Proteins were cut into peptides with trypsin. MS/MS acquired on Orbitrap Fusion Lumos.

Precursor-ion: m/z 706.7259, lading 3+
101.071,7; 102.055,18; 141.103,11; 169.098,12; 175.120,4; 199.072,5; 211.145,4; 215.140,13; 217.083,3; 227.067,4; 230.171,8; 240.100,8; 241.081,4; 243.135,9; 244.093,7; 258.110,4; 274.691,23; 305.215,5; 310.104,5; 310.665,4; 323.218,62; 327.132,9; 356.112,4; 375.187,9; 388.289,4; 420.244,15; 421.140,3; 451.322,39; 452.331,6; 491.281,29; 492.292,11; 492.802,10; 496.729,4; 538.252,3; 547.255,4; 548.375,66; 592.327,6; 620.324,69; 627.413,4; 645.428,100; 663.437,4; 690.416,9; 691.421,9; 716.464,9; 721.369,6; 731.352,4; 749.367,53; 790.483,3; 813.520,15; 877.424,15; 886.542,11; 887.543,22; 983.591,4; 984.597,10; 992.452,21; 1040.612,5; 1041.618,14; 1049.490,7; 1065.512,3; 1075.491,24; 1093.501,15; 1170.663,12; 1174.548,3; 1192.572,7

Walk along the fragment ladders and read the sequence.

The 3+ precursor ion, m/z 706.7259, has neutral mass 2117.156 Da.

y ladder as read from the C-terminus, with water plus a proton (19.018) as the base:
y1 451.322: +432.304 = K(+304.21)
y2 548.375: +97.053 = P
y3 645.428: +97.053 = P
y4 716.464: +71.036 = A
y5 813.520: +97.056 = P
Remaining mass between the last y ion and MH+: 1304.64 = a stretch of undetermined residues

From the N-terminus, the b series, with one proton (1.007) as its origin:
b1 420.244: +419.237 = D with the terminal +304.21
b2 491.281: +71.037 = A
b3 620.324: +129.043 = E
b4 749.367: +129.043 = E
b5 877.424: +128.057 = Q
b6 992.452: +115.028 = D
b7 1093.501: +101.049 = T
b8 1192.572: +99.071 = V

Joining the ladders at b 1192.572 and y 813.520: 113.08 = L/I

[TMTpro]-DAEEQDTVLPAPPK[TMTpro], calculated mass 2117.150 Da, is the peptide that was matched. These steps cannot tell L from I.

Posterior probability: 0.99
Explained peaks:
645.428: y3
620.324: b3
548.375: y2
323.218: y3²⁺
749.367: b4
451.322: y1
491.281: b2
1075.491: b7-H2O
274.691: y2²⁺
992.452: b6
102.055: imm E
1093.501: b7
420.244: b1
877.424: b5
813.520: y5
169.098: internal PA
141.103: internal PA-CO
716.464: y4
240.100: internal EQ-H2O
101.071: imm Q
1192.572: b8
244.093: internal QD
721.369: a4
592.327: a3
199.072: internal DT-H2O
305.215: tag ion
731.352: b4-H2O
211.145: internal LP
258.110: internal EQ
217.083: internal DT
1065.512: a7